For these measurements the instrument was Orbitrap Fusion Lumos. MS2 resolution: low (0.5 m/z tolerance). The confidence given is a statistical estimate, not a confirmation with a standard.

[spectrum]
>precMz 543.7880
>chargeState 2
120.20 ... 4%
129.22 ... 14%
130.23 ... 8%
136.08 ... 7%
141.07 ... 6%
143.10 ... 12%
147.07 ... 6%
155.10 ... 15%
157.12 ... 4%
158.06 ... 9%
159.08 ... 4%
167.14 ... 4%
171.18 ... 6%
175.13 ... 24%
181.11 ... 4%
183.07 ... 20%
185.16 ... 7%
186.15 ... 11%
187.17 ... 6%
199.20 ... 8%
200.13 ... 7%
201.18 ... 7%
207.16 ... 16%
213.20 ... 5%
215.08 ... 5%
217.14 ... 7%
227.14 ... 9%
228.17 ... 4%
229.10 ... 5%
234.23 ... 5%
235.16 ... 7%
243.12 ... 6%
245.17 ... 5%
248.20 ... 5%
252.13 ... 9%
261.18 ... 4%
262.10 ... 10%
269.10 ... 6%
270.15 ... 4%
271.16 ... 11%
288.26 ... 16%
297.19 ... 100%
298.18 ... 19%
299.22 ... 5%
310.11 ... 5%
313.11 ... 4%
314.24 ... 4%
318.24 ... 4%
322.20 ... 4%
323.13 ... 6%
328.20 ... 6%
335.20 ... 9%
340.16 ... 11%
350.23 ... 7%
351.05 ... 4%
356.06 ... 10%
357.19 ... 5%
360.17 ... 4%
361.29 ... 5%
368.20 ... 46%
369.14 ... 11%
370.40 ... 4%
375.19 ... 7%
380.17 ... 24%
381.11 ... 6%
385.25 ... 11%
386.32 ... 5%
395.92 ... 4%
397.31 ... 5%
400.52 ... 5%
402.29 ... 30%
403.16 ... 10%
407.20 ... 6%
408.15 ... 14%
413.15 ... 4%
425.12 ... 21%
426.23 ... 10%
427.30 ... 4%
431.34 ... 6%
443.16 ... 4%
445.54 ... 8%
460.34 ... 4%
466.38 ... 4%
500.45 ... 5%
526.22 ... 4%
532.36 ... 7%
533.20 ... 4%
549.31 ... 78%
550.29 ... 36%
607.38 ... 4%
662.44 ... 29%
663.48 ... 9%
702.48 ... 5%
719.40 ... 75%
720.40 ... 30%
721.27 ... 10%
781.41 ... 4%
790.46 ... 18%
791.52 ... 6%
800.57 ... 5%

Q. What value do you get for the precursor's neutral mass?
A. 1085.561 Da, i.e. (m/z − 1.00728) × 2.

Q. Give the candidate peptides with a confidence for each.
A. [-17.0265]-QANAGLFNLR (almost certain, 99%)

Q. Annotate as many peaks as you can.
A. {"a2": 155.10, "y1-H2O": 157.12, "y1-NH3": 158.06, "y1": 175.13, "b2": 183.07, "a3": 269.10, "y2-NH3": 271.16, "y2": 288.26, "b3": 297.19, "a4": 340.16, "b4-H2O": 350.23, "b4": 368.20, "b4 13C": 369.14, "y3-NH3": 385.25, "y3": 402.29, "y3 13C": 403.16, "b5-H2O": 407.20, "b5-NH3": 408.15, "b5": 425.12, "y4": 549.31, "y4 13C": 550.29, "y5": 662.44, "y5 13C": 663.48, "y6": 719.40, "y6 13C": 720.40, "b8-H2O": 781.41, "y7": 790.46, "y7 13C": 791.52}

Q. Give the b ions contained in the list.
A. b2, b3, b4 and b5.